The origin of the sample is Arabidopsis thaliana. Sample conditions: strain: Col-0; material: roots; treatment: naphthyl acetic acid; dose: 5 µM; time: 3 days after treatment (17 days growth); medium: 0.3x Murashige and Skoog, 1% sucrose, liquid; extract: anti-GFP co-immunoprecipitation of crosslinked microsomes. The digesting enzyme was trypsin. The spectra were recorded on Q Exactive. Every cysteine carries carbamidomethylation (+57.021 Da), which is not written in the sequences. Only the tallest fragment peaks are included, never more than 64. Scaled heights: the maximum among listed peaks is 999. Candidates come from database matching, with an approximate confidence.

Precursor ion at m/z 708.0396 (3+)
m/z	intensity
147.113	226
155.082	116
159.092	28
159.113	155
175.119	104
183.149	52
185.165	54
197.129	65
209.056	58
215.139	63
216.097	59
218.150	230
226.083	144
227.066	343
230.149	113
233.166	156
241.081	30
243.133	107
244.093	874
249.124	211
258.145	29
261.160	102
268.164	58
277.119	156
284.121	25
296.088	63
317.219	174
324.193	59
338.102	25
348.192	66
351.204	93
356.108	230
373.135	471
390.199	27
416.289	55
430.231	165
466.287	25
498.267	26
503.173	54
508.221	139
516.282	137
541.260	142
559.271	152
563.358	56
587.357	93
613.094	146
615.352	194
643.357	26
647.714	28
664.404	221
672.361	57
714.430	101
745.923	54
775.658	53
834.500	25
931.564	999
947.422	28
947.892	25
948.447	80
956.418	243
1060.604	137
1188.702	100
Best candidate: DQEFIEATKEPGITFVVAK - near certain
Calculated monoisotopic mass: 2121.0994 Da
Mass error: -1.1 ppm
Bond coverage: 12 of 18
Neutral mass: 2121.097 Da
Peak identities: 147.113 y1, 218.150 y2, 317.219 y3, 159.113 y3²⁺, 416.289 y4, 563.358 y5, 664.404 y6, 834.500 y8, 931.564 y9, 466.287 y9²⁺, 1060.604 y10, 1188.702 y11, 244.093 b2, 373.135 b3, 324.193 y6-NH3²⁺, 226.083 b2-H2O, 227.066 b2-NH3, 356.108 b3-NH3, 503.173 b4-NH3, 216.097 a2, 155.082 int(PG), 197.129 int(IT-H2O), 215.139 int(IT), 230.149 int(TK), 233.166 int(FI-CO), 243.133 int(IE), 249.124 int(TF), 258.145 int(KE), 261.160 int(FI), 268.164 int(PGI), 277.119 int(EF), 348.192 int(TFV), 430.231 int(EATK), 516.282 int(PGITF), 615.352 int(PGITFV)